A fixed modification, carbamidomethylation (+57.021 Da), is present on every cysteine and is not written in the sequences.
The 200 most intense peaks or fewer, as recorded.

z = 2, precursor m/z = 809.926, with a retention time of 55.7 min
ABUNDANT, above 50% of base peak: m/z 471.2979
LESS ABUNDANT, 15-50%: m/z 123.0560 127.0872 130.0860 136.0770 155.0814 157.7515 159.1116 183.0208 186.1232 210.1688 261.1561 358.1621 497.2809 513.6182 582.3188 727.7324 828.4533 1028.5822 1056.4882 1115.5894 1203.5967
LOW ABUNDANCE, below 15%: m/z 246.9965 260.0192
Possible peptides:
#1 SVGPYSTVTQQPLGGK [0.90]
Modified residues: none
Theoretical neutral mass: 1617.8362 Da
Share of listed intensity explained: 63%
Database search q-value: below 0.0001
Protein: DNA-directed RNA polymerase subunit beta (rpoB, Q04IK6)
Protein positions: 1048-1063
Observed mass: 1617.837 Da
Stretches of unproven order: S1-Y5, T7-V8, T9-Q11, P12-L13, G14-K16
Fragment ions: 261.1561 (y3 +GGK), 471.2979 (y5 +PL), 828.4533 (y8 +TQQ), 1028.5822 (y10 +TV), 1115.5894 (y11 +S), 130.0860 (y1-NH3), 186.1232 (y2-H2O), 582.3188 (y6-NH3), 159.1116 (a2), 127.0872 (internal GP-CO), 155.0814 (internal GP), 136.0770 (imm Y)

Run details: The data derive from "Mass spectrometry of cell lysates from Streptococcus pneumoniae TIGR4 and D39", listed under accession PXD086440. Species listed for the study: Streptococcus pneumoniae TIGR4 and Streptococcus pneumoniae D39. Filtered lysates separated on Superdex 75 SEC; fractions 4-5 concentrated (10 kDa cutoff), run on 12% SDS-PAGE, Coomassie-stained bands excised and trypsin-digested; LC-MS/MS on Q Exactive HF. Sample conditions: strain: TIGR4; genotype: wild type; material: cell lysate; extract: size-exclusion fractions 4-5, >10 kDa, SDS-PAGE band. The protein sample was treated with trypsin for digestion. Measurements were performed with Q Exactive HF as the instrument.